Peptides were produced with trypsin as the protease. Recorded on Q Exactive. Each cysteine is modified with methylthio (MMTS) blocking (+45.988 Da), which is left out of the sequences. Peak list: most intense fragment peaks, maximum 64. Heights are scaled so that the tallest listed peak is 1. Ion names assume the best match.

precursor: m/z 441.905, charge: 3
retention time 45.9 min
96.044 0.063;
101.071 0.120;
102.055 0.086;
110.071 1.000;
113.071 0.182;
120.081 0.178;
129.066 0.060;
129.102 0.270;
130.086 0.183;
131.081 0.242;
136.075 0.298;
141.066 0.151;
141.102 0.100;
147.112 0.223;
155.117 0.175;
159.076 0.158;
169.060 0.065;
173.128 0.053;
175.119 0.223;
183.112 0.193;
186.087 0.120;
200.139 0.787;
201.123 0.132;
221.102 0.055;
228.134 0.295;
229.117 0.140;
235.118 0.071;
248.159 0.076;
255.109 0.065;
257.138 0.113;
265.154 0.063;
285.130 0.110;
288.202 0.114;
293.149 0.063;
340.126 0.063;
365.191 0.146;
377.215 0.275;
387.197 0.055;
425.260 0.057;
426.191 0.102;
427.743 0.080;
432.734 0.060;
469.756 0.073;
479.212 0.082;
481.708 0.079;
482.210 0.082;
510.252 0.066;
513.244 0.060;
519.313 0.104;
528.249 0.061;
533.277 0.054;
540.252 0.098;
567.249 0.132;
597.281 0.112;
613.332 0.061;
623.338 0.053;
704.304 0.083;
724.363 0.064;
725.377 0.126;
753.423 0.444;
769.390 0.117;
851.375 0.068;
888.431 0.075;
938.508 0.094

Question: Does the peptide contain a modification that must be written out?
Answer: No modification to report.

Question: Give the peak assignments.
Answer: 101.071 -> Imm-Q, 110.071 -> Imm-H, 129.102 -> y1-H2O, 130.086 -> y1-NH3, 131.081 -> a2, 141.066 -> b2-H2O, 147.112 -> y1, 159.076 -> b2, 248.159 -> y2, 255.109 -> b3-H2O, 377.215 -> y7 2+, 432.734 -> y8-NH3 2+, 469.756 -> y9 2+, 519.313 -> y5, 753.423 -> y7, 938.508 -> y9

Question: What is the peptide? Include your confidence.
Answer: GTNLGQPHSLATK [high, 99%]

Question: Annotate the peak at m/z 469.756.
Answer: The signal at m/z 469.756 corresponds to y9 2+, namely the last 9 residues (GQPHSLATK), charge 2+.